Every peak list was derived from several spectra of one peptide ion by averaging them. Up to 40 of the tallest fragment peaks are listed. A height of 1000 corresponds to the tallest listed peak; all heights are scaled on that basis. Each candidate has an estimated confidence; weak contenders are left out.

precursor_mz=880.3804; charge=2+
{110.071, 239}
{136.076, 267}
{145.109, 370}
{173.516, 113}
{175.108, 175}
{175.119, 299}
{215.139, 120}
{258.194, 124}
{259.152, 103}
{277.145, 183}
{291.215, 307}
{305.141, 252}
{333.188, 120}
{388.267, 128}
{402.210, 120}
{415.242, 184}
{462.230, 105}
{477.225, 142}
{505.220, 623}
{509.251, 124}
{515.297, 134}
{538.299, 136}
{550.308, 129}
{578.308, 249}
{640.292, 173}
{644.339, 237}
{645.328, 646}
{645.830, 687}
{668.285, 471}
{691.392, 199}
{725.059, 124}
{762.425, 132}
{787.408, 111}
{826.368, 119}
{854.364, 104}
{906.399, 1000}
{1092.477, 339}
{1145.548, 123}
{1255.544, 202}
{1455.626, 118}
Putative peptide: [+144.1021]-C[+57.0215]AEYWPSMEEGTR, probability 99%
Modified residues: an iTRAQ 4-plex tag on the N-terminus and carbamidomethylation on C1 | Share of listed intensity explained: 51% | Backbone bonds with an ion: 7 of 12 | Order taken from the database: A2-E3, P6-E9, G11-T12
Assignments: imm. Y = 136.076; whole tag = 145.109; y1 = 175.119; a1 = 277.145; b1 = 305.141; y3 = 333.188; y4 = 462.230; a3 = 477.225; b3 = 505.220; a4 = 640.292; b4 = 668.285; a5 = 826.368; b5 = 854.364; y8 = 906.399; y9 = 1092.477; y10 = 1255.544; y12 = 1455.626

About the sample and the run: The sample material stems from Plasmodium falciparum. Frag. method: HCD.